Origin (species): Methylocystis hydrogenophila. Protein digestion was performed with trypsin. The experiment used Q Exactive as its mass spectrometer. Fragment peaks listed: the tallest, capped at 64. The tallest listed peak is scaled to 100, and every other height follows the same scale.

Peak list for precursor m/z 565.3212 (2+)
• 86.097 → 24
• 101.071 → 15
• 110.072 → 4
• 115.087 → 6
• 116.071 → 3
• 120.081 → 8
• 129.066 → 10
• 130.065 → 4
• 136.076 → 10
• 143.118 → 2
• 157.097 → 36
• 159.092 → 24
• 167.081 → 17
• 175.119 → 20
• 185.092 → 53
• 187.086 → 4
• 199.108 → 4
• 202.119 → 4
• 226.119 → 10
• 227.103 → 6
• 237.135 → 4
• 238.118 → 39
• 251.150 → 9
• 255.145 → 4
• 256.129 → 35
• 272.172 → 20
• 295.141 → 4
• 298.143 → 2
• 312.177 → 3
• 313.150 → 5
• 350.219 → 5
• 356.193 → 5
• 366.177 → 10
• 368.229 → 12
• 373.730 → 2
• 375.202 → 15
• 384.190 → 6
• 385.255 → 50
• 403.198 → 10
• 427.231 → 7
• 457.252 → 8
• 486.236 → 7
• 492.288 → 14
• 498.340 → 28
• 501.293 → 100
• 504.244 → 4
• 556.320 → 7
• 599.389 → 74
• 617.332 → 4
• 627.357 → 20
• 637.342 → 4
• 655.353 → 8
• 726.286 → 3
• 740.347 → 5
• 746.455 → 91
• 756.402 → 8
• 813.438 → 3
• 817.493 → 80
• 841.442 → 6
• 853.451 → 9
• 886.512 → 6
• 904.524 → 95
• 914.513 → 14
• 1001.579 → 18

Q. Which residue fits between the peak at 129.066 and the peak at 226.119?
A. A difference of 97.053 is observed; it matches proline (P), residue mass 97.053.

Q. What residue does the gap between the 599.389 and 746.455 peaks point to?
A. The difference is 147.066, which corresponds to phenylalanine (F), residue mass 147.068.

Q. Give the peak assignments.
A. 86.097: imm. L/I; 101.071: a2; 120.081: imm. F; 129.066: b2; 157.097: int(PS-CO); 167.081: int(PS-H2O); 175.119: y1; 185.092: int(PS); 226.119: b3; 238.118: int(APS-H2O); 256.129: int(APS); 295.141: b4-H2O; 313.150: b4; 356.193: a5; 366.177: b5-H2O; 368.229: y3-NH3; 373.730: y6++; 384.190: b5; 385.255: y3; 403.198: int(PSAF); 492.288: y9-H2O++; 498.340: y4; 501.293: y9++; 504.244: int(PSAFT); 556.320: p-H2O++; 599.389: y5; 617.332: int(PSAFTI); 746.455: y6; 817.493: y7; 886.512: y8-H2O; 904.524: y8; 1001.579: y9

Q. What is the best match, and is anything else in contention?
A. GAPSAFTIPIR, 98%

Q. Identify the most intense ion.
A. mz=501.293; ion=y9++; description=the last 9 residues (PSAFTIPIR), charge 2+

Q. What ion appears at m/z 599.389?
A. It is y5 at m/z 599.389: the last 5 residues (TIPIR), charge 1+.

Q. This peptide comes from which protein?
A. Formate--tetrahydrofolate ligase (fhs, A0ABX6EL56, Methylocystis rosea), residues 522 to 532.